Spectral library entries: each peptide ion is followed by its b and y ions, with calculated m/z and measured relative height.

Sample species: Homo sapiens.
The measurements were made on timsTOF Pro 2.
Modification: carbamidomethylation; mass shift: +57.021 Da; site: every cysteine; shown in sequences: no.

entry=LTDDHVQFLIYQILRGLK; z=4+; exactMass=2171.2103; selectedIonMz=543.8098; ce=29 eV
peak_mz	Height	Annotation
473.32	44	y4
495.81	50	y8++
535.27	71	b9++
552.35	95	y9++
586.40	38	y5
608.89	71	y10++
681.32	60	b6
682.43	55	y11++
699.49	53	y6
746.46	55	y12++
795.99	26	y13++
827.55	41	y7
956.45	100	b8
990.61	85	y8
1069.53	26	b9
1103.69	78	y9
//

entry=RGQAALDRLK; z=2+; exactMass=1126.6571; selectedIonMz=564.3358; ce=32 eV
peak_mz	Height	Annotation
260.20	43	y2
342.19	72	b3
413.23	45	b4
416.30	51	y3
484.26	66	b5
531.32	60	y4
597.35	47	b6
712.37	46	b7
715.45	15	y6
786.48	33	y7
914.54	56	y8
971.56	100	y9
//

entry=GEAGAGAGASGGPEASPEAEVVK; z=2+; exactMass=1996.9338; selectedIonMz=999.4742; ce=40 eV
peak_mz	Height	Annotation
345.25	100	y3
443.19	81	b6
545.33	39	y5
571.25	57	b8
642.28	15	b9
674.37	30	y6
729.32	76	b10
771.42	44	y7
858.46	49	y8
1069.45	47	b14
1155.59	47	y11
1227.52	16	b16
1356.66	45	y14
1453.62	8	b18
1555.76	20	y17
//

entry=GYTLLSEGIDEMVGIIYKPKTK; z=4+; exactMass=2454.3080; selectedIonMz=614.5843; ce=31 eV
peak_mz	Height	Annotation
322.14	43	b3
435.22	48	b4
473.31	32	y4
495.82	48	y8++
524.33	65	y9++
548.31	22	b5
573.87	39	y10++
601.40	58	y5
635.34	35	b6
639.39	100	y11++
703.91	54	y12++
761.42	24	y13++
764.38	17	b7
764.47	58	y6
817.96	36	y14++
821.40	30	b8
846.47	56	y15++
877.55	41	y7
934.49	37	b9
954.51	29	y17++
990.63	27	y8
1011.05	36	y18++
1047.66	41	y9
1146.72	24	y10
1178.56	23	b11
1309.60	29	b12
//

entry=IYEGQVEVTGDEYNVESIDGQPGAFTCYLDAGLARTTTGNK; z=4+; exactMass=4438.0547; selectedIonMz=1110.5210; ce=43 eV
peak_mz	Height	Annotation
463.22	5	b4
740.89	73	y14++
1019.50	37	b9
1057.52	98	y20++
1121.55	46	y21++
1150.06	89	y22++
1207.57	80	y23++
1307.63	100	y25++
1372.15	44	y26++
//

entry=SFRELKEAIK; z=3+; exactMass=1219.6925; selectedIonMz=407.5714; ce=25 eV
peak_mz	Height	Annotation
260.20	52	y2
294.69	79	y5++
351.23	71	y6++
381.22	60	b6++
391.21	48	b3
445.74	69	b7++
460.28	64	y4
481.26	55	b8++
493.80	44	y8++
520.25	38	b4
537.80	67	b9++
588.37	35	y5
633.34	100	b5
761.43	28	b6
890.47	40	b7
961.51	20	b8
//

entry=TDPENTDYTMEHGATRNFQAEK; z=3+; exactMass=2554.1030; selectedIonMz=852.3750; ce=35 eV
peak_mz	Height	Annotation
443.18	45	b4
557.22	56	b5
658.27	27	b6
694.34	48	y12++
773.29	47	b7
810.38	73	y14++
949.43	16	y16++
999.95	100	y17++
1121.57	33	y10
1170.02	46	y20++
//